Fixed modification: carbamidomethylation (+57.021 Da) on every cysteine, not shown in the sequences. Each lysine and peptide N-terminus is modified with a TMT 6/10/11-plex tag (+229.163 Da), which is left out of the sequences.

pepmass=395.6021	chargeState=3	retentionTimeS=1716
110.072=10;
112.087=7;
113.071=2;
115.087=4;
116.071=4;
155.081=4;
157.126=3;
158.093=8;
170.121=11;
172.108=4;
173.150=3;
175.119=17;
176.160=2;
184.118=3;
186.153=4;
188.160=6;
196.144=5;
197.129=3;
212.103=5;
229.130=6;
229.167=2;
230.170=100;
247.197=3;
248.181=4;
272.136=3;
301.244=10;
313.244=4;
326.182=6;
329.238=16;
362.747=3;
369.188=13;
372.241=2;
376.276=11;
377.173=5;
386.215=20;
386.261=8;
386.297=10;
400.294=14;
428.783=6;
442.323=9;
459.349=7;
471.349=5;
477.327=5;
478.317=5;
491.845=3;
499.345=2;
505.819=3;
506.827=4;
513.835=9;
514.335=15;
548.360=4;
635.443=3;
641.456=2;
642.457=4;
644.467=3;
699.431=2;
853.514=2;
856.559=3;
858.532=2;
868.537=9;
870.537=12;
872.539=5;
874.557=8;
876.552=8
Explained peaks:
175.12: y1 +R
386.22: y4 +PGG
372.24: y5 2+ +K
856.56: y6 +L
428.78: y6 2+
329.24: b1 +V
442.32: b2 +L
400.29: b3 2+ +K
477.33: b5 2+ +PG
158.09: y1-NH3
272.14: y3-NH3
369.19: y4-NH3
301.24: a1
212.10: internal-PGG
112.09: imm. R-NH3
230.17: cleaved tag
Call: VLKPGGR
Assignment confidence: firm, 99%
Modifications: only the fixed ones
Calculated monoisotopic mass: 1183.7807 Da
Cleavages seen: 5 of 6
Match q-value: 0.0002
From protein: 2-methoxy-6-polyprenyl-1,4-benzoquinol methylase, mitochondrial (Coq5, Q9CXI0)
Neutral mass: 1183.784 Da
Order taken from the database: P4-G5

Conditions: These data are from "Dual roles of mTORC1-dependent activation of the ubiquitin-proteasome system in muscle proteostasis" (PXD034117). Sample from Mus musculus. Sample details: material: skeletal muscle. Proteins were digested with trypsin. Mass spectrometer used: Q Exactive HF.